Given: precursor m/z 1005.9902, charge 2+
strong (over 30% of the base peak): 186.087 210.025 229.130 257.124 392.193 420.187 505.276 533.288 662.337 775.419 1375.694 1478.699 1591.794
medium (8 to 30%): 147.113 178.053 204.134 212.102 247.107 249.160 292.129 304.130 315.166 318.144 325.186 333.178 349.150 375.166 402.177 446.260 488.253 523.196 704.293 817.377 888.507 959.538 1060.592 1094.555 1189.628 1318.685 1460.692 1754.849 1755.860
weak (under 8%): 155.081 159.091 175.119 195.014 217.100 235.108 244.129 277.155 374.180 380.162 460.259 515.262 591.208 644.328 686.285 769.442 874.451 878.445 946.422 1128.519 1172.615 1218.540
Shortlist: {"GAGAYICGEETALIESIEGK": "99%"}
Modified residues: none
Error: +2.1 ppm
Intensity explained: 60%
Neutral mass: 2009.966 Da
Annotation:
147.113 → y1+
204.134 → y2+
333.178 → y3+
446.260 → y4+
533.288 → y5+
662.337 → y6+
775.419 → y7+
888.507 → y8+
959.538 → y9+
1060.592 → y10+
1189.628 → y11+
1375.694 → y13+
1591.794 → y15+
1754.849 → y16+
186.087 → b3+
257.124 → b4+
420.187 → b5+
315.166 → y3-H2O+
644.328 → y6-H2O+
402.177 → b5-H2O+
515.262 → b6-H2O+
1218.540 → b13-H2O+
229.130 → a4+
392.193 → a5+
217.100 → int(IC)
235.108 → int(AY)
249.160 → int(YI-CO)
277.155 → int(YI)
292.129 → int(GAY)
380.162 → int(YIC)
1755.860 → y16+ 13C

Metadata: Species in the dataset: Homo sapiens and Mus musculus. The digest was prepared with trypsin. The mass spectrometer was Q Exactive.